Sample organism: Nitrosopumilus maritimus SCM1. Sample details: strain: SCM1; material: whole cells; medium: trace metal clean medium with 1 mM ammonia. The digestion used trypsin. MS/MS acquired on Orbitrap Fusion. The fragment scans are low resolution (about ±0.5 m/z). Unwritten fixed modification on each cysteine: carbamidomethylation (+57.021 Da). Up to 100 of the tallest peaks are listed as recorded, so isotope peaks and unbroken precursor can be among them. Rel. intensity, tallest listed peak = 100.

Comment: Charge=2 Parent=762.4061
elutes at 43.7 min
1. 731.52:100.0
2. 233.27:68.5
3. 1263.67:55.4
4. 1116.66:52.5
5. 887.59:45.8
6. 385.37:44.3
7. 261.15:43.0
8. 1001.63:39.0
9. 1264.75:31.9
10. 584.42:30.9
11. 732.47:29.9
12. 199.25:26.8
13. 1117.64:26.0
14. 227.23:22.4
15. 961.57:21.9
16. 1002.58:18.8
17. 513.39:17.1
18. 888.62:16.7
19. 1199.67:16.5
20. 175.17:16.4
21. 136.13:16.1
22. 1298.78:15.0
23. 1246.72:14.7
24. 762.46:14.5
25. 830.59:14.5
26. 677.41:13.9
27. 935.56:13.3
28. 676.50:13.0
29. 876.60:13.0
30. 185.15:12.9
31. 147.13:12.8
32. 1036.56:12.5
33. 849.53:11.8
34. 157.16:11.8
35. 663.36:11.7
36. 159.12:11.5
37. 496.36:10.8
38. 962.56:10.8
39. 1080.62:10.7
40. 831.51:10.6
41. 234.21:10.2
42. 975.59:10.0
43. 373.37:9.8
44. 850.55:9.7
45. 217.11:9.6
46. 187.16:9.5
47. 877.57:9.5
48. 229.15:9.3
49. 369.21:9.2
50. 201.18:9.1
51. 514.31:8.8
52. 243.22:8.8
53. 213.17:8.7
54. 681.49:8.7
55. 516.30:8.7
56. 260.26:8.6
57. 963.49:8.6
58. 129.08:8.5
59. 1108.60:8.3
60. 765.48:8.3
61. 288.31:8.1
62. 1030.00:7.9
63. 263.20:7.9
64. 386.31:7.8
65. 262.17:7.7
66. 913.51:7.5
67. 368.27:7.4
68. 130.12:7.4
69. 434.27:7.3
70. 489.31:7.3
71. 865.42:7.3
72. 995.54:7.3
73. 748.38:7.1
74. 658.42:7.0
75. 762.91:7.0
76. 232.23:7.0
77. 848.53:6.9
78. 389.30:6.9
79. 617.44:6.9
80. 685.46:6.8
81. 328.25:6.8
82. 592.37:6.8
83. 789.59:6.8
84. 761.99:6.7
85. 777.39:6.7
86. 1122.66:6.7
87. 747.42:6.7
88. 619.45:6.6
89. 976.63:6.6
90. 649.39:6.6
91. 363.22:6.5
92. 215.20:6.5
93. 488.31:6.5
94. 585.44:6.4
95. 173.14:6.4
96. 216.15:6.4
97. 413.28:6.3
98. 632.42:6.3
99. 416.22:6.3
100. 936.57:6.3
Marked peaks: y_1-H2O (157.16), y_1 (175.17), a_2 (233.27), b_2-H2O (243.22), b_2 (261.15), y_2 (288.31), y_3-NH3 (368.27), y_3 (385.37), y_3 isotope (386.31), y_4-NH3 (496.36), y_4 (513.39), y_5 (584.42), y_5 isotope (585.44), b_5-H2O (619.45), y_11++ (632.42), b_6-NH3 (677.41), y_6 (731.52), y_6 isotope (732.47), a_7 (765.48), y_7 (830.59), y_8 (887.59), y_8 isotope (888.62), y_9 (1001.63), y_9 isotope (1002.58), y_10 (1116.66), y_10 isotope (1117.64), b_10-NH3 (1122.66), y_11-NH3 (1246.72), y_11 (1263.67), y_11 isotope (1264.75)
Potential peptides:
- FLFDNGVFAQPIR	very high, 99%
Modifications: none
Theoretical neutral mass: 1522.7932 Da
Cleavages seen: 11 of 12
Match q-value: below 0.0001
Protein match: 8-amino-7-oxononanoate synthase (Nmar_0819, A9A5K4)
Location: 323-335
Taxon: Nitrosopumilus maritimus